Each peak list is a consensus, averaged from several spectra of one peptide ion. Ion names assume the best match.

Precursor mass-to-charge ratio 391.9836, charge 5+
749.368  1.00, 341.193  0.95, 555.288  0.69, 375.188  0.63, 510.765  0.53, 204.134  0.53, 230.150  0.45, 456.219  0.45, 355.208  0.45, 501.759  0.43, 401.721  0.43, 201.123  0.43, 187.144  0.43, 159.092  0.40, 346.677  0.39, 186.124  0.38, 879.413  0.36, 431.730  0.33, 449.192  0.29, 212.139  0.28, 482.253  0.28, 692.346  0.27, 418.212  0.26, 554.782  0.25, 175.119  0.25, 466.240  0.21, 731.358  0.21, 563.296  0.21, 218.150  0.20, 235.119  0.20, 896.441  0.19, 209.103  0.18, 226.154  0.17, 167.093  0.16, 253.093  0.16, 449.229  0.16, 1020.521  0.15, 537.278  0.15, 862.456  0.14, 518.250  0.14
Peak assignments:
204.134  y2 +GK
341.193  y3 +H
456.219  y4 +D
555.288  y5 +V
692.346  y6 +H
346.677  y6++
749.368  y7 +G
375.188  y7++
862.456  y8 +I
431.730  y8++
482.253  y9++ +T
1020.521  y10 +G
510.765  y10++
186.124  y2-H2O
537.278  y5-H2O
731.358  y7-H2O
501.759  y10-H2O++
212.139  b2-H3PO4
226.154  int(KP)
253.093  int(DH)
Proposed peptide: T(+79.97)KPH(+79.97)VNVGTIGHVDHGK (98%)
Molecular formula: C78H128N26O29P2
Explained intensity: 59%
Backbone bonds with an ion: 9 of 16
Order not fixed by the main ion series: T1-V7, G16-K17

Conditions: The sample derives from Escherichia coli. Ions fragmented via HCD.